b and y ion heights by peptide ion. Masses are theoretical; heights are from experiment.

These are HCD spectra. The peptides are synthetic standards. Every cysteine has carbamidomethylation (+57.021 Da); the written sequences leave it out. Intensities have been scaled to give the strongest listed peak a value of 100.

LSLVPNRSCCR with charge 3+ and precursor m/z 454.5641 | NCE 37
175.119	18	y1+
201.123	45	b2+
314.207	2	b3+
335.150	4	y2+
369.660	3	y5++
426.682	5	y6++
475.208	100	y7++
495.180	3	y3+
524.742	36	y8++
581.284	52	y9++
582.212	14	y4+
624.800	91	y10++
949.409	4	y7+

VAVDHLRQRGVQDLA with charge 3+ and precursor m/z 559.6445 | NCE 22
171.113	25	b2+
203.139	10	y2+
270.181	3	b3+
318.166	4	y3+
385.208	1	b4+
521.791	3	y9++
522.267	1	b5+
545.293	4	y5+
578.333	3	y10++
616.355	3	b11++
646.863	10	y11++
680.384	9	b12++
704.376	19	y12++
737.897	100	b13++
753.910	76	y13++
789.429	35	y14++
794.439	57	b14++

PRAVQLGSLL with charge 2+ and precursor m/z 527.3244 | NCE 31
132.102	28	y1+
245.186	29	y2+
276.666	15	b5++
333.208	10	b6++
361.719	14	b7++
405.235	19	b8++
424.267	12	b4+
461.777	8	b9++
552.325	40	b5+
665.409	28	b6+
722.431	40	b7+
809.463	100	b8+
922.547	40	b9+

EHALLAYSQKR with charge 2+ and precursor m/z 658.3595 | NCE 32
175.119	19	y1+
267.109	93	b2+
303.214	3	y2+
338.146	88	b3+
431.272	5	y3+
451.230	33	b4+
518.305	22	y4+
525.309	6	y9++
564.314	17	b5+
593.838	23	y10++
635.351	11	b6+
681.368	40	y5+
752.405	99	y6+
798.414	3	b7+
865.489	94	y7+
978.573	72	y8+
1049.610	100	y9+

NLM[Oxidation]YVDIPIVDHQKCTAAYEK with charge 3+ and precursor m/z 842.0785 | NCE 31
147.113	20	y1+
228.134	40	b2+
276.155	6	y2+
375.170	63	b3+
439.219	17	y3+
510.256	9	y4+
538.233	6	b4+
618.296	17	y10++
675.809	6	y11++
682.341	6	y6+
725.343	6	y12++
830.412	100	y14++
841.932	80	b14++
886.954	34	y15++
944.467	63	y16++
970.466	17	y8+
994.001	54	y17++
1075.533	51	y18++
1098.525	6	y9+
1149.051	9	y19++
1235.584	14	y10+
1350.611	9	y11+
1659.816	9	y14+

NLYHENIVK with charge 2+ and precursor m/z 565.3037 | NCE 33
147.113	78	y1+
228.134	71	b2+
246.181	39	y2+
359.265	4	y3+
370.208	44	y6++
386.175	9	b6++
391.198	27	b3+
442.717	5	b7++
451.740	73	y7++
473.308	24	y4+
508.282	24	y8++
528.257	13	b4+
602.351	46	y5+
657.299	46	b5+
739.410	97	y6+
771.342	60	b6+
884.426	62	b7+
902.473	100	y7+
983.495	14	b8+
1015.557	2	y8+

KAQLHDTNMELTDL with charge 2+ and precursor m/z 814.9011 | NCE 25
132.102	3	y1+
200.139	1	b2+
247.129	14	y2+
328.198	3	b3+
348.177	20	y3+
441.282	5	b4+
454.733	4	b8++
461.261	9	y4+
520.253	11	b9++
578.341	11	b5+
584.774	65	b10++
590.303	3	y5+
641.316	76	b11++
691.840	63	b12++
693.368	7	b6+
721.344	3	y6+
749.354	100	b13++
794.416	4	b7+
908.458	5	b8+
1039.499	10	b9+
1168.542	20	b10+
1188.520	3	y10+
1281.626	16	b11+
1382.673	2	b12+

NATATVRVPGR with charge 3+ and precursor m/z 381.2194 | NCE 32
165.100	3	y3++
175.119	21	y1+
186.087	9	b2+
232.140	3	y2+
292.685	8	y5++
329.193	36	y3+
342.219	22	y6++
392.743	64	y7++
428.262	100	y4+
478.785	91	y9++
514.304	37	y10++

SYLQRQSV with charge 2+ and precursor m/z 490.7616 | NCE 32
118.086	4	y1+
205.118	6	y2+
251.103	29	b2+
364.187	3	b3+
365.714	4	y6++
489.278	17	y4+
617.337	57	y5+
648.346	6	b5+
730.421	100	y6+
776.405	5	b6+
863.437	3	b7+
893.484	3	y7+

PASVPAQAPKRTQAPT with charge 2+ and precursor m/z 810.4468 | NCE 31
169.097	22	b2+
217.118	20	y2+
256.129	50	b3+
288.155	4	y3+
355.198	35	b4+
452.250	4	b5+
523.287	2	b6+
633.352	78	y12++
651.346	4	b7+
666.873	6	b13++
673.363	6	y6+
682.886	9	y13++
702.391	20	b14++
722.383	6	b8+
726.402	11	y14++
761.920	4	y15++
898.510	31	y8+
969.548	15	y9+
1097.606	7	y10+
1168.643	6	y11+
1204.680	2	b12+
1265.696	100	y12+
1403.775	4	b14+

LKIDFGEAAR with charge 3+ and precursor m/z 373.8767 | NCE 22
159.100	7	y3++
175.119	16	y1+
223.622	2	y4++
235.652	5	b4++
242.186	10	b2+
246.156	29	y2+
252.132	6	y5++
309.186	4	b5++
317.193	100	y3+
325.666	4	y6++
337.697	3	b6++
355.270	2	b3+
402.219	6	b7++
437.737	1	b8++
439.722	2	y8++
446.236	50	y4+
470.297	14	b4+
503.257	36	y5+
503.769	34	y9++
617.366	6	b5+
650.326	8	y6+
674.387	15	b6+
765.353	7	y7+
803.430	7	b7+
878.437	1	y8+

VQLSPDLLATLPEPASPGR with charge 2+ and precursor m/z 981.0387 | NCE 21
175.119	2	y1+
228.134	26	b2+
329.193	20	y3+
341.218	16	b3+
416.225	10	y4+
428.250	30	b4+
584.315	26	y6+
640.330	3	b6+
713.358	2	y7+
753.414	10	b7+
767.417	15	y15++
810.410	100	y8+
810.933	7	y16++
866.498	17	b8+
867.475	16	y17++
923.495	21	y9+
931.505	2	y18++
937.535	13	b9+
1024.542	22	y10+
1038.583	11	b10+
1095.579	24	y11+
1151.667	22	b11+
1208.663	10	y12+
1321.747	2	y13+
1377.762	5	b13+
1533.827	24	y15+
1545.852	2	b15+
1620.859	7	y16+
1632.884	3	b16+
1733.943	4	y17+